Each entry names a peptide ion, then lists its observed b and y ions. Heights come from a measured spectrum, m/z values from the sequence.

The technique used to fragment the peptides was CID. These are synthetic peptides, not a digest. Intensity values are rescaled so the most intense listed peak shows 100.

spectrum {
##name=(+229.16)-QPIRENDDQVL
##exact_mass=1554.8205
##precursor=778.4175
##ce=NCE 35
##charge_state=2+
| M/Z | height | Ion |
| :--- | :--- | :--- |
| 358.229 | 12 | b1 |
| 359.229 | 2 | y3 |
| 484.280 | 3 | b6²⁺ |
| 541.793 | 37 | b7²⁺ |
| 551.280 | 1 | y9²⁺ |
| 568.366 | 4 | b3 |
| 599.807 | 100 | y10²⁺ |
| 663.336 | 49 | b9²⁺ |
| 712.870 | 59 | b10²⁺ |
| 724.467 | 2 | b4 |
| 853.509 | 1 | b5 |
| 988.469 | 1 | y8 |
| 1082.579 | 2 | b7 |
| 1197.606 | 3 | b8 |
| 1198.606 | 23 | y10 |
| 1325.665 | 2 | b9 |
}

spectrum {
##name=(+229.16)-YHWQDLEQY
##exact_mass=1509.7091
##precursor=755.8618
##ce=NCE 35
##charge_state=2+
| M/Z | height | Ion |
| :--- | :--- | :--- |
| 310.140 | 4 | y2 |
| 393.234 | 1 | b1 |
| 422.719 | 3 | b4²⁺ |
| 439.182 | 1 | y3 |
| 480.232 | 12 | b5²⁺ |
| 530.292 | 7 | b2 |
| 536.774 | 9 | b6²⁺ |
| 552.266 | 1 | y4 |
| 601.296 | 37 | b7²⁺ |
| 665.325 | 100 | b8²⁺ |
| 667.293 | 2 | y5 |
| 716.372 | 5 | b3 |
| 795.352 | 1 | y6 |
| 844.430 | 9 | b4 |
| 959.457 | 8 | b5 |
| 981.431 | 3 | y7 |
| 1072.541 | 14 | b6 |
| 1201.584 | 21 | b7 |
}

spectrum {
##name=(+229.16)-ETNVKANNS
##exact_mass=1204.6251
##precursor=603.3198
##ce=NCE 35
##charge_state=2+
| M/Z | height | Ion |
| :--- | :--- | :--- |
| 316.672 | 7 | y6²⁺ |
| 334.136 | 1 | y3 |
| 359.213 | 3 | b1 |
| 373.693 | 3 | y7²⁺ |
| 401.237 | 2 | b5²⁺ |
| 405.173 | 5 | y4 |
| 436.756 | 3 | b6²⁺ |
| 460.260 | 3 | b2 |
| 493.777 | 15 | b7²⁺ |
| 533.268 | 10 | y5 |
| 550.799 | 100 | b8²⁺ |
| 574.303 | 26 | b3 |
| 632.336 | 2 | y6 |
| 673.372 | 9 | b4 |
| 746.379 | 5 | y7 |
| 801.467 | 11 | b5 |
| 872.504 | 7 | b6 |
| 986.547 | 6 | b7 |
}

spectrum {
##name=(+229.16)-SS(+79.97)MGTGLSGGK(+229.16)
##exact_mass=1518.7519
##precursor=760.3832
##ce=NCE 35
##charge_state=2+
| M/Z | height | Ion |
| :--- | :--- | :--- |
| 317.202 | 18 | b1 |
| 345.721 | 5 | y5²⁺ |
| 374.232 | 2 | y6²⁺ |
| 376.276 | 40 | y1 |
| 433.297 | 14 | y2 |
| 453.266 | 1 | y8²⁺ |
| 484.201 | 22 | b2 |
| 490.319 | 41 | y3 |
| 518.787 | 4 | y9²⁺ |
| 577.351 | 57 | y4 |
| 602.286 | 1 | y10²⁺ |
| 615.241 | 9 | b3 |
| 672.263 | 26 | b4 |
| 690.435 | 27 | y5 |
| 747.456 | 65 | y6 |
| 773.310 | 14 | b5 |
| 830.332 | 11 | b6 |
| 848.504 | 24 | y7 |
| 905.525 | 78 | y8 |
| 943.416 | 31 | b7 |
| 1030.448 | 5 | b8 |
| 1036.566 | 100 | y9 |
| 1087.469 | 8 | b9 |
| 1144.491 | 17 | b10 |
| 1203.564 | 4 | y10 |
}

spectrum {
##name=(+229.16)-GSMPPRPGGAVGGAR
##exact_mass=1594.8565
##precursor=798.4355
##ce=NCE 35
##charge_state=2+
| M/Z | height | Ion |
| :--- | :--- | :--- |
| 287.192 | 6 | b1 |
| 374.224 | 28 | b2 |
| 459.267 | 6 | y5 |
| 476.765 | 22 | b7²⁺ |
| 505.264 | 62 | b3 |
| 546.307 | 50 | y12²⁺ |
| 569.305 | 3 | b10²⁺ |
| 587.326 | 6 | y7 |
| 602.317 | 3 | b4 |
| 611.827 | 19 | y13²⁺ |
| 618.840 | 6 | b11²⁺ |
| 647.350 | 3 | b12²⁺ |
| 655.343 | 9 | y14²⁺ |
| 675.861 | 9 | b13²⁺ |
| 699.370 | 3 | b5 |
| 711.380 | 100 | b14²⁺ |
| 741.400 | 72 | y9 |
| 855.471 | 28 | b6 |
| 994.554 | 3 | y11 |
| 1009.545 | 3 | b8 |
| 1066.567 | 3 | b9 |
| 1091.607 | 12 | y12 |
| 1236.672 | 3 | b11 |
| 1293.693 | 3 | b12 |
| 1350.715 | 6 | b13 |
| 1421.752 | 47 | b14 |
}

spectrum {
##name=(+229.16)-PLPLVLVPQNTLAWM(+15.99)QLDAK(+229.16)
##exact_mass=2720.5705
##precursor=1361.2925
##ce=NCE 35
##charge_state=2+
| M/Z | height | Ion |
| :--- | :--- | :--- |
| 440.307 | 15 | b2 |
| 447.313 | 12 | y2 |
| 537.360 | 2 | b3 |
| 562.340 | 4 | y3 |
| 650.444 | 22 | b4 |
| 675.424 | 2 | y4 |
| 749.512 | 43 | b5 |
| 803.482 | 4 | y5 |
| 862.596 | 69 | b6 |
| 880.964 | 1 | y13²⁺ |
| 950.518 | 4 | y6 |
| 961.665 | 100 | b7 |
| 1136.597 | 5 | y7 |
| 1186.776 | 2 | b9 |
| 1207.634 | 6 | y8 |
| 1300.819 | 2 | b10 |
| 1320.718 | 6 | y9 |
| 1401.867 | 2 | b11 |
| 1421.766 | 2 | y10 |
| 1514.951 | 4 | b12 |
| 1535.809 | 2 | y11 |
| 1585.988 | 7 | b13 |
| 1663.868 | 1 | y12 |
| 1760.920 | 71 | y13 |
| 1772.067 | 4 | b14 |
| 1859.989 | 9 | y14 |
| 1973.073 | 7 | y15 |
}

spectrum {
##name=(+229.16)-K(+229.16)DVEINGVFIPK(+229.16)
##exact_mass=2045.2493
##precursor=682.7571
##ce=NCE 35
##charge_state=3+
| M/Z | height | Ion |
| :--- | :--- | :--- |
| 237.168 | 1 | y2²⁺ |
| 351.731 | 16 | b2²⁺ |
| 376.276 | 12 | y1 |
| 401.265 | 4 | b3²⁺ |
| 465.787 | 17 | b4²⁺ |
| 473.328 | 97 | y2 |
| 522.329 | 12 | b5²⁺ |
| 579.350 | 22 | b6²⁺ |
| 586.413 | 16 | y3 |
| 587.428 | 5 | b1 |
| 607.861 | 51 | b7²⁺ |
| 657.395 | 98 | b8²⁺ |
| 702.455 | 2 | b2 |
| 730.929 | 100 | b9²⁺ |
| 733.481 | 32 | y4 |
| 787.471 | 58 | b10²⁺ |
| 801.523 | 2 | b3 |
| 832.549 | 4 | y5 |
| 835.998 | 3 | b11²⁺ |
| 889.571 | 6 | y6 |
| 930.566 | 4 | b4 |
| 1003.614 | 3 | y7 |
| 1043.650 | 2 | b5 |
| 1116.698 | 1 | y8 |
| 1157.693 | 1 | b6 |
| 1313.783 | 1 | b8 |
| 1344.809 | 1 | y10 |
}

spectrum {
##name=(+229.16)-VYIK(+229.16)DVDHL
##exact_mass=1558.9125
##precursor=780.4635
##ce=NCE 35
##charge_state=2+
| M/Z | height | Ion |
| :--- | :--- | :--- |
| 269.161 | 2 | y2 |
| 329.239 | 3 | b1 |
| 483.256 | 2 | y4 |
| 492.302 | 2 | b2 |
| 539.339 | 19 | b5²⁺ |
| 588.873 | 3 | b6²⁺ |
| 598.283 | 1 | y5 |
| 605.386 | 2 | b3 |
| 646.387 | 100 | b7²⁺ |
| 714.916 | 26 | b8²⁺ |
| 955.541 | 3 | y6 |
| 962.644 | 1 | b4 |
| 1068.625 | 2 | y7 |
| 1077.671 | 7 | b5 |
| 1176.739 | 2 | b6 |
| 1231.688 | 4 | y8 |
| 1291.766 | 6 | b7 |
}

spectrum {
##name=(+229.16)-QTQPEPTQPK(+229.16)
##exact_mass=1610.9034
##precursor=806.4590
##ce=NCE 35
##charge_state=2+
| M/Z | height | Ion |
| :--- | :--- | :--- |
| 358.229 | 24 | b1 |
| 376.276 | 10 | y1 |
| 400.247 | 2 | y5²⁺ |
| 459.276 | 19 | b2 |
| 473.328 | 100 | y2 |
| 513.295 | 3 | y7²⁺ |
| 577.324 | 1 | y8²⁺ |
| 587.335 | 78 | b3 |
| 601.387 | 6 | y3 |
| 684.388 | 4 | b4 |
| 702.435 | 4 | y4 |
| 799.488 | 33 | y5 |
| 813.430 | 23 | b5 |
| 910.483 | 4 | b6 |
| 928.530 | 4 | y6 |
| 1011.531 | 9 | b7 |
| 1025.583 | 89 | y7 |
| 1139.589 | 44 | b8 |
| 1153.641 | 3 | y8 |
| 1236.642 | 1 | b9 |
| 1254.689 | 17 | y9 |
}